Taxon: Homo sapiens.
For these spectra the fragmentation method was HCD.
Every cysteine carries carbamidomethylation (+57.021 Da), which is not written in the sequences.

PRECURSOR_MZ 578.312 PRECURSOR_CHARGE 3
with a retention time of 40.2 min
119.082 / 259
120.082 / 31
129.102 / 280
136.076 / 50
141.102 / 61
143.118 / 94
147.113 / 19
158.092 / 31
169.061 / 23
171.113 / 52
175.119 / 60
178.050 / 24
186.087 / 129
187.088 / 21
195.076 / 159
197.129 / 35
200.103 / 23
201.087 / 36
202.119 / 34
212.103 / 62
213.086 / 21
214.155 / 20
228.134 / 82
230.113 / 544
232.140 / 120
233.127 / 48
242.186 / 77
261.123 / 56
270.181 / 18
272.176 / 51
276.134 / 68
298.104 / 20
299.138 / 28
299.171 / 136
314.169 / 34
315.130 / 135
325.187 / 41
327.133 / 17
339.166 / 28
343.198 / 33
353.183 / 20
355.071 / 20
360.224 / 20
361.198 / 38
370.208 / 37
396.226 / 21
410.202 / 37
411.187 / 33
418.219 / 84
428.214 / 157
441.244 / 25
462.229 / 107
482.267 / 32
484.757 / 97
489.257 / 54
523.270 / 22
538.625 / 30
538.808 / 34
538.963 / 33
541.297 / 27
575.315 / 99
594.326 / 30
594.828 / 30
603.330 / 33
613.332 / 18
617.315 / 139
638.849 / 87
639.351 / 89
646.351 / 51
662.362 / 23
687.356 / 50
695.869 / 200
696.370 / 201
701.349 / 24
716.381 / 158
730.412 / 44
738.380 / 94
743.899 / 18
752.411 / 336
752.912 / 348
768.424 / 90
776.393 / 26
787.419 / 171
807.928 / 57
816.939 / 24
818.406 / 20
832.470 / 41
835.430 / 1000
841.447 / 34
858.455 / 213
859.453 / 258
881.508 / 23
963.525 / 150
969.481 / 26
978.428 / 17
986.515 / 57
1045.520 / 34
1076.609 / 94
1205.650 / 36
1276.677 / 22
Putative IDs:
1. TQINAELKPYITEGR, probability 0.99
Modifications: none | Bond coverage: 12 of 14 | Protein's organism: Homo sapiens | Precursor neutral mass: 1731.914 Da | Order not shown by the fragments: T1-Q2, T12-E13
What each peak is:
  136.08 Y immonium
  158.09 y1-NH3
  175.12 y1
  186.09 int. NA
  187.09 int. NA iso1
  201.09 int. AE
  202.12 a2
  212.10 b2-H2O
  213.09 b2-NH3
  228.13 int. IN
  230.11 b2
  232.14 y2
  233.13 int. PY-CO
  242.19 int. LK
  261.12 int. PY
  299.17 int. INA
  314.17 int. AEL
  315.13 int. NAE
  325.19 b3-H2O
  343.20 b3
  418.22 y7²⁺
  428.21 int. INAE
  441.24 b8-NH3²⁺
  462.23 y4
  482.27 y8²⁺
  538.81 y9²⁺
  575.32 y5
  594.33 y10-H2O²⁺
  594.83 y10-H2O²⁺ iso1
  603.33 y10²⁺
  638.85 y11²⁺
  639.35 y11²⁺ iso1
  687.36 y12-NH3²⁺
  695.87 y12²⁺
  696.37 y12²⁺ iso1
  738.38 y6
  743.90 y13-NH3²⁺
  752.41 y13²⁺
  752.91 y13²⁺ iso1
  807.93 y14-NH3²⁺
  818.41 y7-NH3
  835.43 y7
  963.53 y8
  1076.61 y9
  1205.65 y10